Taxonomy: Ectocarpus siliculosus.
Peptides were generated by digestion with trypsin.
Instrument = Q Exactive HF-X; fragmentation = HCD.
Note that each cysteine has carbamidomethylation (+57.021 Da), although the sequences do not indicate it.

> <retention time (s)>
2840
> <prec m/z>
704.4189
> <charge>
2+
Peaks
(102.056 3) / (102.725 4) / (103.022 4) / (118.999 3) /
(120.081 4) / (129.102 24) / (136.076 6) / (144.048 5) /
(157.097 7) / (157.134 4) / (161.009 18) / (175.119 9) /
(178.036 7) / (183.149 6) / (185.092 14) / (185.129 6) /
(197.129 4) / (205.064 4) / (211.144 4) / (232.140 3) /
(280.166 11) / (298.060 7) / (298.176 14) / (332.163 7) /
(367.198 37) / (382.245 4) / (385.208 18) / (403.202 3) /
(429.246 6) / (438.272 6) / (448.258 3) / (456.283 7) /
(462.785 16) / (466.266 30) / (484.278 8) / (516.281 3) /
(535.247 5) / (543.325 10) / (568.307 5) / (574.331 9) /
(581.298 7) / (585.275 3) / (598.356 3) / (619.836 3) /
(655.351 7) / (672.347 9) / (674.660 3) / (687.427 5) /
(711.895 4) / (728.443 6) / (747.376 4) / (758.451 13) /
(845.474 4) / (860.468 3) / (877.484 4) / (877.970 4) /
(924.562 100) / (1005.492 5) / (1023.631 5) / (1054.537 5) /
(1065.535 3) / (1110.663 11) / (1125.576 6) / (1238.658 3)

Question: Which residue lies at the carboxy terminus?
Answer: Arginine, written R.

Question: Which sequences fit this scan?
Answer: SPISVPVGKPTLGR (confident)

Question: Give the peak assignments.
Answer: 175.119 y1 +R, 232.140 y2 +G, 543.325 y5 +PTL, 728.443 y7 +GK, 924.562 y9 +PV, 462.785 y9++, 1023.631 y10 +V, 1110.663 y11 +S, 185.092 b2 +SP, 298.176 b3 +I, 385.208 b4 +S, 484.278 b5 +V, 429.246 y4-NH3, 280.166 b3-H2O, 367.198 b4-H2O, 466.266 b5-H2O, 157.097 a2, 456.283 a5, 183.149 int(PI-CO), 197.129 int(VP), 211.144 int(PI), 382.245 int(PVGK)

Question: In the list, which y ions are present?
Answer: y1, y2, y5, y7, y9, y10 and y11.

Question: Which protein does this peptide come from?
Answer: ATP synthase subunit beta, chloroplastic (atpB, D1J7B4), residues 85 to 98.